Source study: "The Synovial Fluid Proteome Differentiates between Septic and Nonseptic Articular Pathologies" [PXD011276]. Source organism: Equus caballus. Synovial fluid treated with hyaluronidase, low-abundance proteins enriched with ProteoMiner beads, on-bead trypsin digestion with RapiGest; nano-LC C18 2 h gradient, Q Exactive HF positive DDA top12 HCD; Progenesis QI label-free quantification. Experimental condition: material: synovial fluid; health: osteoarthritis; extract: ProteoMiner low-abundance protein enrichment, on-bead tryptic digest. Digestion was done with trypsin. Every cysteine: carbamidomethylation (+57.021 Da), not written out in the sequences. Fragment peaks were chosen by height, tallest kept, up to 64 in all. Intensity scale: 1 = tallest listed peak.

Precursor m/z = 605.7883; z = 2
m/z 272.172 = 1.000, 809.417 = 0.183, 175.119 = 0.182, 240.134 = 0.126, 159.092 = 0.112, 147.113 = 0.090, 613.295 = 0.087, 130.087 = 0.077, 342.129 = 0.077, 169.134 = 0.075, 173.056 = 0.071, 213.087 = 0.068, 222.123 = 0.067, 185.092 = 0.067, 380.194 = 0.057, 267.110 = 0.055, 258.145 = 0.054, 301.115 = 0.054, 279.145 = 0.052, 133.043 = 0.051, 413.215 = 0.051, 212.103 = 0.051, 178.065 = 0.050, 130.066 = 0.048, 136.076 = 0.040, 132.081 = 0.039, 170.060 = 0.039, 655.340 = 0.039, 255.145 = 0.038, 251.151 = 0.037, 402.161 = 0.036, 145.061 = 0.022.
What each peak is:
mz,ion
272.172,y2
809.417,y7
175.119,y1
613.295,y5
342.129,internal PED
173.056,b2
213.087,internal DP
185.092,internal DP-CO
301.115,b3
255.145,y2-NH3
402.161,b4
145.061,a2
Sequence: GDQTPVPEDPR, 99%
Theoretical neutral mass: 1209.5626 Da; Matched intensity: 61%; Bonds covered: 6 of 10; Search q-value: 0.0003; Organism: Equus caballus; Precursor neutral mass: 1209.562 Da; Order not shown by the fragments: G1-D2, P5-V6, P7-D9